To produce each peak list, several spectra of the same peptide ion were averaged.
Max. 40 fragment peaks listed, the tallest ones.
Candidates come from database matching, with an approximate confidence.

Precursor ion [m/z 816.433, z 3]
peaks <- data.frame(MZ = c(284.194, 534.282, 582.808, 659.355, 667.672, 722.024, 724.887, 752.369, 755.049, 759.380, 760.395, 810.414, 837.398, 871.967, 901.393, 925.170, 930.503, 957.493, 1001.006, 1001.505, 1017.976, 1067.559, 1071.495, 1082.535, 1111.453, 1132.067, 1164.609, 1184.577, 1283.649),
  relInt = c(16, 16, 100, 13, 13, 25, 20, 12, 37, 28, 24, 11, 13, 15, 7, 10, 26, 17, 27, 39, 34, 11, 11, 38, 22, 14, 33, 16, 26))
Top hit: ALVYSGDHDLLVPHLGTQAWVR
P(correct): 99%
Formula: C112H171N31O31
Monoisotopic mass: 2446.2757 Da
Intensity explained: 78%
Bonds covered: 11 of 21
Matched peaks: 659.355 y5 | 760.395 y6 | 930.503 y8 | 1067.559 y9 | 1164.609 y10 | 582.808 y10^2 | 957.493 y17^2 | 1001.006 y18^2 | 1082.535 y19^2 | 722.024 y19^3 | 1132.067 y20^2 | 755.049 y20^3 | 284.194 b3 | 534.282 b5 | 1071.495 b10 | 1184.577 b11 | 1283.649 b12 | 759.380 b14^2 | 810.414 precursor-H2O^3 | 1001.505 y18^2 iso1

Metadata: Sample: Zea mays. Acquired with CID fragmentation.